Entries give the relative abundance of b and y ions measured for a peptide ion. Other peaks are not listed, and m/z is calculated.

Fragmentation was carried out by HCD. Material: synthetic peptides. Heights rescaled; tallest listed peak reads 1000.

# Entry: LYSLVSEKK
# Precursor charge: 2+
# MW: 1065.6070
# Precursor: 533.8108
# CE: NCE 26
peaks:
790.467,"1000" y7
277.155,"300" b2
590.351,"190" y5
477.271,"170" b4
491.282,"150" y4
953.530,"140" y8
703.435,"120" y6
275.208,"110" y2
364.187,"110" b3
395.737,"90" y7^2
147.113,"40" y1
404.250,"20" y3
576.339,"20" b5
792.414,"10" b7

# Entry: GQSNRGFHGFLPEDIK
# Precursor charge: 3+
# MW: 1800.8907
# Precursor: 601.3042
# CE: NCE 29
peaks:
601.297,"1000" b11^2
771.858,"290" b14^2
260.197,"210" y2
544.755,"160" b10^2
601.814,"130" y10^2
147.113,"110" y1
471.220,"100" b9^2
442.710,"80" b8^2
808.913,"70" y14^2
918.493,"70" y8
747.353,"60" b7
1201.586,"50" b11
528.280,"30" y9^2
884.412,"30" b8
186.087,"20" b2
375.224,"20" y3
828.400,"20" b15^2
861.472,"20" y7
1088.502,"20" b10

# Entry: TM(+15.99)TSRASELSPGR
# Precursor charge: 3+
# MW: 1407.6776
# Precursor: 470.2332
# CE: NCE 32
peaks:
580.805,"1000" y11^2
416.225,"230" y4
329.193,"220" y3
530.281,"170" y10^2
654.322,"160" y12^2
529.309,"150" y5
880.383,"80" b8
249.090,"70" b2
816.421,"60" y8
175.119,"50" y1
165.100,"40" y3^2
658.352,"40" y6
745.384,"30" y7
208.616,"20" y4^2
232.140,"20" y2
440.695,"20" b8^2
376.174,"10" b7^2
486.765,"10" y9^2
993.467,"10" b9

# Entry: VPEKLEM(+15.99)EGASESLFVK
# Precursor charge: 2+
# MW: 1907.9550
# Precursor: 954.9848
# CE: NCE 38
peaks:
147.113,"1000" y1
246.181,"730" y2
393.250,"690" y3
197.128,"520" b2
567.350,"430" b5
937.499,"430" y9
593.366,"420" y5
454.266,"360" b4
326.171,"340" b3
809.440,"260" y7
696.393,"190" b6
1066.542,"160" y10
1100.529,"160" b10
506.334,"150" y4
880.477,"100" y8
972.471,"90" b8
550.768,"80" b10^2
722.408,"80" y6
1342.620,"80" y12
702.322,"70" b13^2
905.451,"70" y16^2
843.428,"60" b7
1213.577,"60" y11